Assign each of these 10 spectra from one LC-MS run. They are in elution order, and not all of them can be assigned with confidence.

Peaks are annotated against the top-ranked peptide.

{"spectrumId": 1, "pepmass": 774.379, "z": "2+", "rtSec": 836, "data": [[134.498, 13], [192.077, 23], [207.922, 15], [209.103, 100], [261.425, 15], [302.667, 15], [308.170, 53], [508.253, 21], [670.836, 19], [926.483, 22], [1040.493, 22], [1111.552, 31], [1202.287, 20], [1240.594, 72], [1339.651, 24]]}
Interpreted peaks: y8 = 926.483, y9 +N = 1040.493, y10 +A = 1111.552, y11 +E = 1240.594, y12 +V = 1339.651, b2 +AH = 209.103, b3 +V = 308.170, b5 +EA = 508.253
Call: AHVEANHAIETEAR
How sure: probable, 90%
Matched intensity: 74% | Backbone bonds with an ion: 5 of 13

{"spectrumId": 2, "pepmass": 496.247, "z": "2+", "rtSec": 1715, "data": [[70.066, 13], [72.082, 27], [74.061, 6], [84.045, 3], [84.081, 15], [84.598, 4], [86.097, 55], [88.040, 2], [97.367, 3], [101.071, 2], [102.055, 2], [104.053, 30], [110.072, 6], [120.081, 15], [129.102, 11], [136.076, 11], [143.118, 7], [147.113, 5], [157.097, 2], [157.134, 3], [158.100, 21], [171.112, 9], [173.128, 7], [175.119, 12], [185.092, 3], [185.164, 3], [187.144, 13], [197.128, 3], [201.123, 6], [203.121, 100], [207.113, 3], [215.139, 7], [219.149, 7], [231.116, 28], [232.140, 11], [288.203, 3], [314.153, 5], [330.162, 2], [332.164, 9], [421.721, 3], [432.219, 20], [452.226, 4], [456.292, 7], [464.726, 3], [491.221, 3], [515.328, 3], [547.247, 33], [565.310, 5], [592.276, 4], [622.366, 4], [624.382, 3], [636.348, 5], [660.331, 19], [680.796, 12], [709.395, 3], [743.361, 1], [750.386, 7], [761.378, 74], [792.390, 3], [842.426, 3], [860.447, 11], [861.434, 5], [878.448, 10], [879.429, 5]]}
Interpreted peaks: y1 +R = 175.119, y2 +G = 232.140, y4 +AE = 432.219, y5 +D = 547.247, y6 +L = 660.331, y7 +T = 761.378, y8 +V = 860.447, b2 +MV = 231.116, b3 +T = 332.164, y7-H2O = 743.361, y8-H2O++ = 421.721, b3-H2O = 314.153, a2 = 203.121, internal VT-CO = 173.128, internal TL-CO = 187.144, internal TL-H2O = 197.128, internal VT = 201.123, internal TL = 215.139, imm V = 72.082, imm T = 74.061, imm E-H2O = 84.045, imm L/I = 86.097, imm D = 88.040, imm E = 102.055, imm M = 104.053
Call: MVTLDAEGR
How sure: secure, 99%
Matched intensity: 67% | Backbone bonds with an ion: 7 of 8

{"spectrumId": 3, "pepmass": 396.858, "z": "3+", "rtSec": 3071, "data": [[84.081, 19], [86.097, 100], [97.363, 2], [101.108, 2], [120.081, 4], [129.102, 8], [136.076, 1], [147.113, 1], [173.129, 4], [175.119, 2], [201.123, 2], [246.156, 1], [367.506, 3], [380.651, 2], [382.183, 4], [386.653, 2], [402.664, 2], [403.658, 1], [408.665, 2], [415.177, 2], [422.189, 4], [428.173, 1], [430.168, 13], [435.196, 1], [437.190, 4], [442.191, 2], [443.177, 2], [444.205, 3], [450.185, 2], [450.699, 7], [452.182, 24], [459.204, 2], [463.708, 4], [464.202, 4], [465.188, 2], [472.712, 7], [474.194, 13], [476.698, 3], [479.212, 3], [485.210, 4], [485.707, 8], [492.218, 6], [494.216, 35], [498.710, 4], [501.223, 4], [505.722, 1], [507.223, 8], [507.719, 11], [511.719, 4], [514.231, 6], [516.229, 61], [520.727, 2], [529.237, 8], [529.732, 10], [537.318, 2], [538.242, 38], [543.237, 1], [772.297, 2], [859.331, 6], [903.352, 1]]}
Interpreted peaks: y1 +R = 175.119, y8++ = 472.712, y9++ +M = 538.242, y8-H2O++ = 463.708, y8-NH3++ = 464.202, y9-H2O++ = 529.237, y9-NH3++ = 529.732, b4-H2O = 485.210, imm L/I = 86.097
Call: IMEEEGLDPR
How sure: uncertain, 55%

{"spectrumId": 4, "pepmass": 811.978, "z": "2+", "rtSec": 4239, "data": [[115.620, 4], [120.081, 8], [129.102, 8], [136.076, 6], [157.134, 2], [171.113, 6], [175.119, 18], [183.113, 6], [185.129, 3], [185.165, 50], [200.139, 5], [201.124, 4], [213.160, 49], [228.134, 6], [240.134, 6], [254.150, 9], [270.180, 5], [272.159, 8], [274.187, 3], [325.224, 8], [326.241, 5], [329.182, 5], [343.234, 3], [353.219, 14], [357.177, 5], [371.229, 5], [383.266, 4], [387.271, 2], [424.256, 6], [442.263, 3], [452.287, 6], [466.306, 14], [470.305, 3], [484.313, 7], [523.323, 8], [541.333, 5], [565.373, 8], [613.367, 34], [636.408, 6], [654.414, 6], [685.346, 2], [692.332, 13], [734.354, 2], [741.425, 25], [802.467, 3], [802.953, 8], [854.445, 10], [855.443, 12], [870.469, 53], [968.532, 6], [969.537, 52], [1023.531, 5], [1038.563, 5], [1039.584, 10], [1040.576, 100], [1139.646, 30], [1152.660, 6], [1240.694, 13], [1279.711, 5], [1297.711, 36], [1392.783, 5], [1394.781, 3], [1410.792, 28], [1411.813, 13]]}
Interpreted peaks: y1 +R = 175.119, y2 +V = 274.187, y3 +L = 387.271, y5 +PE = 613.367, y6 +Q = 741.425, y7 +E = 870.469, y8 +V = 969.537, y9 +A = 1040.576, y10 +V = 1139.646, y11 +T = 1240.694, y12 +G = 1297.711, y13 +L = 1410.792, b2 +VI = 213.160, b3 +L = 326.241, b4 +G = 383.266, b5 +T = 484.313, b7 +VA = 654.414, y12-H2O = 1279.711, y13-H2O = 1392.783, b5-H2O = 466.306, b6-H2O = 565.373, b7-H2O = 636.408, a2 = 185.165, internal LG = 171.113, internal TV-H2O = 183.113, internal TV = 201.124, internal LGT-H2O = 254.150, internal VAV = 270.180, internal LGT = 272.159, internal GTVA = 329.182, internal VEQ = 357.177, internal LGTV = 371.229
Call: VILGTVAVEQPELVR
How sure: secure, 99%
Matched intensity: 75% | Backbone bonds with an ion: 12 of 14

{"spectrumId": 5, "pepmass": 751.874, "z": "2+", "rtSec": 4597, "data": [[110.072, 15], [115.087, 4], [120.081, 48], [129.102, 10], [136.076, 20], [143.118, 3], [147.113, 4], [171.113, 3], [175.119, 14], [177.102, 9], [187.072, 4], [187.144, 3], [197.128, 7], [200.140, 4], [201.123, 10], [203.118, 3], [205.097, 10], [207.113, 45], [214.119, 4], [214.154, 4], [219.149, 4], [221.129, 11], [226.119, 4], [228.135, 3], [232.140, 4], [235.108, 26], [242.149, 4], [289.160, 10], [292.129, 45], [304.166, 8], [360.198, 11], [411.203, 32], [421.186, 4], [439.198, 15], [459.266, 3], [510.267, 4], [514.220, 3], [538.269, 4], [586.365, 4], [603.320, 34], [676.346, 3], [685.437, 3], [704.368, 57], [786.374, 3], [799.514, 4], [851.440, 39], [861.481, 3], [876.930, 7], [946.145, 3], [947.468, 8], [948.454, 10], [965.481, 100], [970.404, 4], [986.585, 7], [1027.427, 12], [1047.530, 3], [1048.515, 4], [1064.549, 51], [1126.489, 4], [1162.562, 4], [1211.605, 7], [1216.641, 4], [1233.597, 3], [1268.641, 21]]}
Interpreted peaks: y1 +R = 175.119, y2 +G = 232.140, y3 +G = 289.160, y4 +A = 360.198, y5 +V = 459.266, y7 +GS = 603.320, y8 +T = 704.368, y9 +F = 851.440, y10 +N = 965.481, y11 +V = 1064.549, y13 +GF = 1268.641, b2 +SF = 235.108, b3 +G = 292.129, b4 +F = 439.198, b5 +V = 538.269, y10-H2O = 947.468, y10-NH3 = 948.454, y11-NH3 = 1047.530, b4-H2O = 421.186, a2 = 207.113, a4 = 411.203, a5 = 510.267, internal VA-CO = 143.118, internal VA = 171.113, internal FG-CO = 177.102, internal FG = 205.097, internal VN = 214.119, internal VAG = 228.135, internal GFV = 304.166, imm F = 120.081
Call: SFGFVNFTGSVAGGR
How sure: secure, 99%
Matched intensity: 76% | Backbone bonds with an ion: 12 of 14

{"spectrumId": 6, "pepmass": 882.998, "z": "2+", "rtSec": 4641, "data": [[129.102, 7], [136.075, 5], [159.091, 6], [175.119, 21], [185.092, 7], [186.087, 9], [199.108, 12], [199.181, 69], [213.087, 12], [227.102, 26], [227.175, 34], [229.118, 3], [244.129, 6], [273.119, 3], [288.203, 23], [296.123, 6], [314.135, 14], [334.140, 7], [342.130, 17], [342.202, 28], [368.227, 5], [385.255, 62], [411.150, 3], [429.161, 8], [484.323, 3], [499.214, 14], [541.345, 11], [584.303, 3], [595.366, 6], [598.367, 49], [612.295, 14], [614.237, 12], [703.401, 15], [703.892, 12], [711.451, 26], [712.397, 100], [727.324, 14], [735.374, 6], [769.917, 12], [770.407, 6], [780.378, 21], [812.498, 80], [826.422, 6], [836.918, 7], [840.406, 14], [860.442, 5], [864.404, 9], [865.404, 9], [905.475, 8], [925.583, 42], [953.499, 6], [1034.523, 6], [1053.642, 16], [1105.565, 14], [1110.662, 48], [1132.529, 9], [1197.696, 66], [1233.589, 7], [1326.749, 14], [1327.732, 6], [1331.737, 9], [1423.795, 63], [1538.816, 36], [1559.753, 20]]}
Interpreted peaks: y1 +R = 175.119, y2 +L = 288.203, y3 +P = 385.255, y4 +V = 484.323, y5 +G = 541.345, y6 +G = 598.367, y7 +L = 711.451, y8 +T = 812.498, y9 +I = 925.583, y10 +Q = 1053.642, y11 +G = 1110.662, y12 +S = 1197.696, y14 +PE = 1423.795, y14++ = 712.397, y15 +D = 1538.816, y15++ = 769.917, b2 +LI = 227.175, b3 +D = 342.202, b8 = 840.406, b9 +I = 953.499, y3-NH3 = 368.227, y14-NH3++ = 703.892, a2 = 199.181, internal DP-CO = 185.092, internal GQ = 186.087, internal PE-CO = 199.108, internal DP = 213.087, internal PE = 227.102, internal ID = 229.118, internal SGQ = 273.119, internal PES-H2O = 296.123, internal PES = 314.135, internal DPE = 342.130, internal DPES = 429.161, internal PESGQ = 499.214, internal PESGQI = 612.295
Call: LIDPESGQITLGGVPLR
How sure: secure, 99%
Matched intensity: 80% | Backbone bonds with an ion: 14 of 16

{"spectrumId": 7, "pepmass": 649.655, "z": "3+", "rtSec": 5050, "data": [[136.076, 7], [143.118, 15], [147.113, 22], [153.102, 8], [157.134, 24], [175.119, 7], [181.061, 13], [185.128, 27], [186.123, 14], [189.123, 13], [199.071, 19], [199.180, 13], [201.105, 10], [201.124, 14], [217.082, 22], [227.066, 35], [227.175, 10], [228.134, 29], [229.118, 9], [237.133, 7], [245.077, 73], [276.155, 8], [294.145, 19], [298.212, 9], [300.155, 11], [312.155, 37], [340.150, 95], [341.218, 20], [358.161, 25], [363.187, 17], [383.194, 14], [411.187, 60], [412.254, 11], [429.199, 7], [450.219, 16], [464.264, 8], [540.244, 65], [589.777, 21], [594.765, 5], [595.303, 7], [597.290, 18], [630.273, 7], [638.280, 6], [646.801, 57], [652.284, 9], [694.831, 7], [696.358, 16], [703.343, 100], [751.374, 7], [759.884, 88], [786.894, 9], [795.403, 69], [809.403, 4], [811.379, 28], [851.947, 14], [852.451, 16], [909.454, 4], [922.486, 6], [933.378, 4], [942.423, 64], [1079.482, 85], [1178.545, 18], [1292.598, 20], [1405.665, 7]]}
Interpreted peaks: y1 +K = 147.113, y2 +E = 276.155, y3 +S = 363.187, y4 +S = 450.219, y5 +F = 597.290, y6 +V = 696.358, y7 +D = 811.379, y8 +M = 942.423, y9 +H = 1079.482, y9++ = 540.244, y10 +V = 1178.545, y10++ = 589.777, y11 +N = 1292.598, y11++ = 646.801, y12 +L = 1405.665, y12++ = 703.343, y13++ +L = 759.884, y14++ +A = 795.403, y15++ +L = 851.947, y16++ +D = 909.454, b2 +ED = 245.077, b3 +L = 358.161, b4 +A = 429.199, y12-NH3++ = 694.831, y13-NH3++ = 751.374, y14-NH3++ = 786.894, b2-H2O = 227.066, b3-H2O = 340.150, b4-H2O = 411.187, a2 = 217.082, internal LA-CO = 157.134, internal LA = 185.128, internal LL-CO = 199.180, internal DL-CO = 201.124, internal LL = 227.175, internal LN = 228.134, internal DL = 229.118, internal VH = 237.133, internal LAL = 298.212, internal DLA = 300.155, internal LLN = 341.218, internal ALLN = 412.254, internal LNVH = 464.264, y15++ M+1 = 852.451
Call: EDLALLNVHMDVFSSEK
How sure: secure, 99%
Matched intensity: 85% | Backbone bonds with an ion: 16 of 16

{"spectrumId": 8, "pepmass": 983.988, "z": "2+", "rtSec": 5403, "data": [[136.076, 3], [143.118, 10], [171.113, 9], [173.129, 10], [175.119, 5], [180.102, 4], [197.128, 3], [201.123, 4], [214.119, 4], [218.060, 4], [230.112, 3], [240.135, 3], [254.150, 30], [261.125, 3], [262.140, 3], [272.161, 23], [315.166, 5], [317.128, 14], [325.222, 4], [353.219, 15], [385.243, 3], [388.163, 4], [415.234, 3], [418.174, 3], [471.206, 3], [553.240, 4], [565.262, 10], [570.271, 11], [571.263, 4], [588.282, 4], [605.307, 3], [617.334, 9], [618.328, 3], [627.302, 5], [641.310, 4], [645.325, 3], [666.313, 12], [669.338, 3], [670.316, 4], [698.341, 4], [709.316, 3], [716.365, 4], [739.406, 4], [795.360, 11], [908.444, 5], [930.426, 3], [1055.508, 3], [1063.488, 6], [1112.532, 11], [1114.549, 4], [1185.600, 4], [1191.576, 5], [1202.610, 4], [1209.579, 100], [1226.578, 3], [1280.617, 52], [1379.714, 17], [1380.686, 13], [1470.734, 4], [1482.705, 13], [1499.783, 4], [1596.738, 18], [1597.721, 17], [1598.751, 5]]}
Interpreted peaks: y2 +DK = 262.140, y5 +AMT = 565.262, y6 +T = 666.313, y7 +E = 795.360, y8 +I = 908.444, y9 +F = 1055.508, y10 +G = 1112.532, y11 +P = 1209.579, y12 +A = 1280.617, y14 +CV = 1482.705, y15 +N = 1596.738, b2 +GI = 171.113, b3 +T = 272.161, b6 +VNC = 588.282, y11-H2O = 1191.576, b3-H2O = 254.150, b4-H2O = 353.219, b6-H2O = 570.271, b6-NH3 = 571.263, b7-H2O = 669.338, b7-NH3 = 670.316, a2 = 143.118, internal TV-CO = 173.129, internal TV = 201.123, internal VN = 214.119, internal NC = 218.060, internal TVN = 315.166, internal VNC = 317.128, internal NCVA = 388.163, internal PGFI = 415.234, internal TVNC = 418.174, internal PGFIET = 645.325
Call: GITVNCVAPGFIETAMTDK
How sure: probable, 90%

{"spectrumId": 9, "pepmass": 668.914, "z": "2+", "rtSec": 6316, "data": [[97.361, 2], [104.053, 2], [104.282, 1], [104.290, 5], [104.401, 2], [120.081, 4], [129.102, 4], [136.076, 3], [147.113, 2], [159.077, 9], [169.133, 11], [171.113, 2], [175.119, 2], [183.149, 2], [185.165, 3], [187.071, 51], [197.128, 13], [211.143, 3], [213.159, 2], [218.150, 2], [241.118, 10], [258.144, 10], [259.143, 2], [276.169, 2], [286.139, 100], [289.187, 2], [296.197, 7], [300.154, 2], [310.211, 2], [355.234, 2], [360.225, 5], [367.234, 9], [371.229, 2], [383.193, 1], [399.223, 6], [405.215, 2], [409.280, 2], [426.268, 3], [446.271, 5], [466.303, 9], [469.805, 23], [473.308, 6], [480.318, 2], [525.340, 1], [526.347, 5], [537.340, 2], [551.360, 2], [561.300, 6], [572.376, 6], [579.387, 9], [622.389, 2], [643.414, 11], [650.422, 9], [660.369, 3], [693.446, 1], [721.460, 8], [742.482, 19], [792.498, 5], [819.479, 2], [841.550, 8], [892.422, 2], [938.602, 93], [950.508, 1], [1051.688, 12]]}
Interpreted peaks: y1 +K = 147.113, y2 +A = 218.150, y3 +A = 289.187, y4 +A = 360.225, y5 +L = 473.308, y6 +V = 572.376, y7 +A = 643.414, y8 +V = 742.482, y9 +V = 841.550, y10 +P = 938.602, y10++ = 469.805, y11 +L = 1051.688, y11++ = 526.347, b2 +DA = 187.071, b3 +V = 286.139, b4 +L = 399.223, y1-H2O = 129.102, a2 = 159.077, a3 = 258.144, a4 = 371.229, internal PV-CO = 169.133, internal AV = 171.113, internal LP-CO = 183.149, internal VL-CO = 185.165, internal PV = 197.128, internal LP = 211.143, internal VL = 213.159, internal PVV = 296.197, internal VLP = 310.211, internal AVLA = 355.234, internal PVVA = 367.234, internal VLPV = 409.280, internal PVVAV = 466.303, internal PVVAVL = 579.387
Call: DAVLPVVAVLAAAK
How sure: secure, 99%
Matched intensity: 82% | Backbone bonds with an ion: 12 of 13
Further peaks fit a co-eluting peptide: FKEPVGTFGGYAHDGFALLVDAVTR [z=4] - y1 = 175.119, b2 = 276.169, b3 = 405.215, y4 = 446.271, y5 = 561.300, y6 = 660.369

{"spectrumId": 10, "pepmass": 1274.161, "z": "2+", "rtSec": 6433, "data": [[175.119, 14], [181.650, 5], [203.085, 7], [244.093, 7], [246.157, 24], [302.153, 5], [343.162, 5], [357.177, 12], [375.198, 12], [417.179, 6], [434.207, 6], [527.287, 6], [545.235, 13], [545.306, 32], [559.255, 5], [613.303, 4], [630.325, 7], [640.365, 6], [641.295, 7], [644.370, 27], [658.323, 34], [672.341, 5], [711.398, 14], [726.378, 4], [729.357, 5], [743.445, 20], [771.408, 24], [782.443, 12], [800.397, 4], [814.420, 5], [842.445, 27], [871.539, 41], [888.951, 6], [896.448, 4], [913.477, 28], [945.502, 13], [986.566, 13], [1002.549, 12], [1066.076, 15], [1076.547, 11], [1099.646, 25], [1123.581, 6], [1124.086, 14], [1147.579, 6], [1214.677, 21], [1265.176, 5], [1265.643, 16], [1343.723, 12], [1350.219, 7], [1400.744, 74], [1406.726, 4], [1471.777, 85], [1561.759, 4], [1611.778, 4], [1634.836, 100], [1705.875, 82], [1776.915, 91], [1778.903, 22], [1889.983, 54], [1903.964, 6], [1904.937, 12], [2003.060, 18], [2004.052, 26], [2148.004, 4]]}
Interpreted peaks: y1 +R = 175.119, y2 +A = 246.157, y3 +E = 375.198, y5 +GL = 545.306, y6 +V = 644.370, y7 +V = 743.445, y8 +K = 871.539, y9 +D = 986.566, y10 +I = 1099.646, y11 +D = 1214.677, y12 +E = 1343.723, y13 +G = 1400.744, y14 +A = 1471.777, y15 +Y = 1634.836, y16 +A = 1705.875, y17 +A = 1776.915, y17++ = 888.951, y18 +L = 1889.983, y18++ = 945.502, y19 +L = 2003.060, y20++ +Q = 1066.076, y21++ +D = 1123.581, b2 +MA = 203.085, b3 +V = 302.153, b4 +D = 417.179, b5 +Q = 545.235, b6 +L = 658.323, b7 +L = 771.408, b8 +A = 842.445, b9 +A = 913.477, b10 +Y = 1076.547, b11 +A = 1147.579, b15 = 1561.759, b18 +DKV = 1903.964, y5-H2O = 527.287, b6-NH3 = 641.295, b9-NH3 = 896.448, a6 = 630.325, prec-NH3++ = 1265.643, internal DQ = 244.093, internal VDQ = 343.162, internal DQL = 357.177, y21++ M+1 = 1124.086, y19 M+1 = 2004.052
Call: MAVDQLLAAYAGEDIDKVVGLEAR
How sure: secure, 99%
Matched intensity: 88% | Backbone bonds with an ion: 21 of 23

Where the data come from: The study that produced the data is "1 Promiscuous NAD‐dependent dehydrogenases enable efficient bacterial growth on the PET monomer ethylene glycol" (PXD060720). Sample source (organism): Paracoccus denitrificans SD1. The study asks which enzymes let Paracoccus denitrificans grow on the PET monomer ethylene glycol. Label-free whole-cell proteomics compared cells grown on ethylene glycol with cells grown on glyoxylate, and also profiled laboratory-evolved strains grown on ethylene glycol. Experimental condition: material: cells. The proteins underwent trypsin digestion. Instrument used: Orbitrap Exploris 480. Fragmentation used: HCD.